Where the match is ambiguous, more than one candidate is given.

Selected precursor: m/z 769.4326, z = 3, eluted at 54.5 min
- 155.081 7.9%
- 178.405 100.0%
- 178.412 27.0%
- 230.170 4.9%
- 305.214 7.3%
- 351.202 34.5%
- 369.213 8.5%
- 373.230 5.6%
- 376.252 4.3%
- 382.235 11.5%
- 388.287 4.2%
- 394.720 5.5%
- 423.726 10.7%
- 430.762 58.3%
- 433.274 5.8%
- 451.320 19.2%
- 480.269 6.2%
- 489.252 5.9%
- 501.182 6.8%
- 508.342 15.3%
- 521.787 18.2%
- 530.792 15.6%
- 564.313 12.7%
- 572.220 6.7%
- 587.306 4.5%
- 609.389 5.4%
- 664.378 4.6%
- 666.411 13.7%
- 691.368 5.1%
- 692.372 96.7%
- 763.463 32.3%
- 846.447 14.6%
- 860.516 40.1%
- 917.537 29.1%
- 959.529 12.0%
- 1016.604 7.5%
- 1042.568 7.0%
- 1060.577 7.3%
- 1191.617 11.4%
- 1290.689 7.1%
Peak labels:
internal-PG 155.08
cleaved tag 305.21
internal-VGPP 351.20
internal-PGLT 369.21
y5-H2O++ 373.23
b1 376.25
y5++ 382.24
y6++ 430.76
b2 433.27
y1 451.32
y2 508.34
b3 564.31
y3 609.39
a4 664.38
y4 666.41
b4 692.37
y5 763.46
b6 846.45
y6 860.52
y7 917.54
b7 959.53
y8 1016.60
b8-H2O 1042.57
b8 1060.58
b9 1191.62
b10 1290.69
Candidate: (+304.21)-AGMQPGLTMVVGPPGTGK(+304.21) - 99%
Formula: C89[13C]14H174N22[15N]4O28S2 | Calculated monoisotopic mass: 2305.2783 Da | Share of listed intensity explained: 68% | Backbone bonds with an ion: 16 of 17 | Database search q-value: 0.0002 | Source protein: RNA helicase aquarius (AQR, O60306) | Residues: 812-829 | Organism: Homo sapiens | Observed mass: 2305.276 Da

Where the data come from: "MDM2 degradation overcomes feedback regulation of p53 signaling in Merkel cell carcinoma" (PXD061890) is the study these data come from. This one is from Homo sapiens. Protease used: trypsin. Instrument and fragmentation method: Orbitrap Fusion Lumos, HCD.